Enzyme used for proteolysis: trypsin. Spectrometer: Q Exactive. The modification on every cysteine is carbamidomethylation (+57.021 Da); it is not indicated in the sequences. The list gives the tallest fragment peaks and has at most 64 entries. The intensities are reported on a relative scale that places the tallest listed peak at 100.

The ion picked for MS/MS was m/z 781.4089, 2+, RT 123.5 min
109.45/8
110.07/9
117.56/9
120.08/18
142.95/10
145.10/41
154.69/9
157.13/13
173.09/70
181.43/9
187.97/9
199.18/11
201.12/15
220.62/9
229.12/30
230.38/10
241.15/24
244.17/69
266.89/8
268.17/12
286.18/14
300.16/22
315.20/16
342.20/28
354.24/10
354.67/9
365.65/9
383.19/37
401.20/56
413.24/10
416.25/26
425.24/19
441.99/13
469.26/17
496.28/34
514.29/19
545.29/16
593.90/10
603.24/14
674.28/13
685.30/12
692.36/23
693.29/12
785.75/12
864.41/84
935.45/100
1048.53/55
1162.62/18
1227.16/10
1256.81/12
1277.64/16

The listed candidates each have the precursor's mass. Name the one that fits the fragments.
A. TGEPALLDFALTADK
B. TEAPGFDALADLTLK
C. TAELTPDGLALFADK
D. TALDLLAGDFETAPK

D

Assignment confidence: firm
Peak labels: imm F = 120.08 | a2 = 145.10 | b2 = 173.09 | internal-LD-28 = 201.12 | internal-LD = 229.12 | y2 = 244.17 | b3-18 = 268.17 | b3 = 286.18 | internal-ALD = 300.16 | y3 = 315.20 | internal-LDL = 342.20 | b4-18 = 383.19 | b4 = 401.20 | internal-ALDL = 413.24 | y4 = 416.25 | b5-18 = 496.28 | b5 = 514.29 | y5 = 545.29 | y6 = 692.36 | y8 = 864.41 | y9 = 935.45 | y10 = 1048.53